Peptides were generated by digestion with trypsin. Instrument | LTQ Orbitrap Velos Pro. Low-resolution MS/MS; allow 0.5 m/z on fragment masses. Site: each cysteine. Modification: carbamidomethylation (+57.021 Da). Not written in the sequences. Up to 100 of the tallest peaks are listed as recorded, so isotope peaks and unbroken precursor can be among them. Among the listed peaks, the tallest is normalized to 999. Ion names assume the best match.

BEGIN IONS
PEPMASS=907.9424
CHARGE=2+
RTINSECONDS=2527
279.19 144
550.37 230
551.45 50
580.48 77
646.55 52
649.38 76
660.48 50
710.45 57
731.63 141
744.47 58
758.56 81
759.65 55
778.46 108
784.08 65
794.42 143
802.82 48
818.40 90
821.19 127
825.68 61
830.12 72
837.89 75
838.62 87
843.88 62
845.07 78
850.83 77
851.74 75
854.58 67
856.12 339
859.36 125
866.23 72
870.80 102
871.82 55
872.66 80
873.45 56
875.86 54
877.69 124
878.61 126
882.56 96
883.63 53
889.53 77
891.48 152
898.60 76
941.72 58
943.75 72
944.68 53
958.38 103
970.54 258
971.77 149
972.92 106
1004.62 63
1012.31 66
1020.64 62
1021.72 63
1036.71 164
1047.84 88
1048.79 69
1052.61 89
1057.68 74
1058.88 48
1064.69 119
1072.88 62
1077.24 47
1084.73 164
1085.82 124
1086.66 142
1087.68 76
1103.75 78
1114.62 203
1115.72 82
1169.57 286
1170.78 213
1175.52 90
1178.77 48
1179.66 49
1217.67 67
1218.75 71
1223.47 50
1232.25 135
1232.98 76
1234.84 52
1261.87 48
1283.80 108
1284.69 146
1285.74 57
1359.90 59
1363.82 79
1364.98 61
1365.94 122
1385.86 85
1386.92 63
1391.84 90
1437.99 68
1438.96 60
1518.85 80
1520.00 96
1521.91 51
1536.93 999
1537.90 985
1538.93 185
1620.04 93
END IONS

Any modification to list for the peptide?
Negative.

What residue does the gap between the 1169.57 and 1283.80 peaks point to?
Spacing 114.23 -> asparagine (N), residue mass 114.04.

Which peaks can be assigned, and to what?
m/z 279.19: y2+
m/z 1169.57: y11+
m/z 1283.80: y12+
m/z 646.55: b6+
m/z 1064.69: b10+
m/z 1178.77: b11+
m/z 1536.93: b15+
m/z 1518.85: b15-H2O+
m/z 1537.90: b15+ isotope

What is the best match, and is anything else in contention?
GIFLTNPSAYNMGAVPY
How sure: high

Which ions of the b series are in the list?
b6, b10, b11 and b15.

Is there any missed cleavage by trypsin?
There are none.

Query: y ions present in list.
y2, y11 and y12.